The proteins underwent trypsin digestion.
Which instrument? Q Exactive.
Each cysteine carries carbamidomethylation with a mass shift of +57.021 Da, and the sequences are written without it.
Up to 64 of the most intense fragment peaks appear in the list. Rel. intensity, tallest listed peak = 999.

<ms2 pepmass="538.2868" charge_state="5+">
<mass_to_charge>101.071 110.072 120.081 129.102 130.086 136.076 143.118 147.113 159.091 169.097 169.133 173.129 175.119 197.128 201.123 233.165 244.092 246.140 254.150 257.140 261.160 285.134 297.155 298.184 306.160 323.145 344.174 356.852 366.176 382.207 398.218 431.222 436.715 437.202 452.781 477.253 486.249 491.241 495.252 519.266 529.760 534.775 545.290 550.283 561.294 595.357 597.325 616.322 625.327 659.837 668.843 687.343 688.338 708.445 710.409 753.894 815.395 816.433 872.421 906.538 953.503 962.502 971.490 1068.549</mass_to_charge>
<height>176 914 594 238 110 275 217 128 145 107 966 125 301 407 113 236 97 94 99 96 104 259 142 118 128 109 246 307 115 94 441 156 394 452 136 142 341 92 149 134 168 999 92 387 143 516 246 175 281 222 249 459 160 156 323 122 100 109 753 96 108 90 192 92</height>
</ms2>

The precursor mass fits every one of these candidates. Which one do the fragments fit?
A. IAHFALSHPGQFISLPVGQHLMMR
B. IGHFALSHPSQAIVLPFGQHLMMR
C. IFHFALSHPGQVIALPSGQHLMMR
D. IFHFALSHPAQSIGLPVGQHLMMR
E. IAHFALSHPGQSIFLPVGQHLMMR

Answer: D
Ion types: b and y; matched: 15 for A, 9 for B, 16 for C, 25 for D and 15 for E.

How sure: confident
Interpreted peaks:
101.071,immonium Q
110.072,immonium H
120.081,immonium F
169.097,PA internal
169.133,PV-CO internal
173.129,LS-CO internal
175.119,y1
197.128,PV internal
201.123,LS internal
233.165,a2
254.150,PVG internal
257.140,FH-CO internal
261.160,b2
285.134,FH internal
297.155,PAQ internal
306.160,y2
323.145,GQH internal
344.174,y5++
356.852,y9+++
382.207,PVGQ internal
398.218,b3
436.715,y7++
437.202,y3
477.253,b8++
486.249,y8++
519.266,PVGQH internal
534.775,y9++
545.290,b4
550.283,y4
561.294,b10++
616.322,b5
625.327,b11++
659.837,b12-H2O++
668.843,b12++
687.343,y5
753.894,b14++
815.395,y6
816.433,b7
872.421,y7
953.503,b8
971.490,y8
1068.549,y9